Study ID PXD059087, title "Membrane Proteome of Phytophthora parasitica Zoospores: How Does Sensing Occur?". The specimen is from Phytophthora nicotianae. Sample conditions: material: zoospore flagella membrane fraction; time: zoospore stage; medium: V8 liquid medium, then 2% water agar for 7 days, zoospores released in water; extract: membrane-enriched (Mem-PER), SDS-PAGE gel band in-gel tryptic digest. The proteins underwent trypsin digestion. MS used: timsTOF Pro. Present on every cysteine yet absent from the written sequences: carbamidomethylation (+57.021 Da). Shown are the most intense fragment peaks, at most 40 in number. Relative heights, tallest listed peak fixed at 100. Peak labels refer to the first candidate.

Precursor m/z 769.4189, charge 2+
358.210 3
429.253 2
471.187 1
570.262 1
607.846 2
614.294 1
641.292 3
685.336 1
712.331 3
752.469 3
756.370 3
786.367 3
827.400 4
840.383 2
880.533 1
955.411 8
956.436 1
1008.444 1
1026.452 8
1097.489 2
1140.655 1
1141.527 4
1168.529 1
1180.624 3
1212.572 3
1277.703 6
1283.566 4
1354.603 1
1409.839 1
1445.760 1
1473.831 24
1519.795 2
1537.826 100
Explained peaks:
y4: 358.210
y5 +A: 429.253
y8 +PLL: 752.469
y9 +Q: 880.533
y11 +M[Oxidation]I: 1140.655
y12 +H: 1277.703
b6: 786.367
b10: 1180.624
prec: 1537.826
Leading candidate: M[Oxidation]LHM[Oxidation]IQPLLAPGGK (fairly high)
Modified residues: oxidation on M1 and oxidation on M4
Formula: C68H116N18O18S2
Calculated monoisotopic mass: 1536.8156 Da
Precursor error: +4.9 ppm
Matched intensity: 59%
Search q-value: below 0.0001
Organism: Phytophthora nicotianae
Neutral mass: 1536.823 Da
Order not fixed by the main ion series: M1-L2, M4-I5, P7-L9, P11-K14